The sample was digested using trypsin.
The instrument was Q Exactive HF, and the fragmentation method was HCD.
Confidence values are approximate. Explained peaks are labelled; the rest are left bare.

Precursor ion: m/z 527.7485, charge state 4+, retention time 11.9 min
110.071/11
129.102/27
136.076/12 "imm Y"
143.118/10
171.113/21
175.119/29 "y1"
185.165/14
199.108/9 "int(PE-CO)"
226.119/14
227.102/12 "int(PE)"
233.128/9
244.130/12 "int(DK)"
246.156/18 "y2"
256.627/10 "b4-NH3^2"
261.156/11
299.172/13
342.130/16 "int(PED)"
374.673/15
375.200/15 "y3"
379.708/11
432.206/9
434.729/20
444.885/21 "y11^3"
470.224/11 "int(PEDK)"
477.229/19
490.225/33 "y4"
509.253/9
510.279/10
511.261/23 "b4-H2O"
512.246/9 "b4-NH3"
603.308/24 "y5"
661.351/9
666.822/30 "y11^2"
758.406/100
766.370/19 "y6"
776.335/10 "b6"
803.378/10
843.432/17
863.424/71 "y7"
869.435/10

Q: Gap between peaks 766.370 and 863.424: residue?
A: The peaks are 97.054 apart, matching proline (P) with residue mass 97.053.

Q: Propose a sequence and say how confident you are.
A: KREDC(cam)SPEDKPYIDEAR
Posterior probability: 99%

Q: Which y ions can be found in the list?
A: y1, y2, y3, y4, y5, y6, y7 and y11.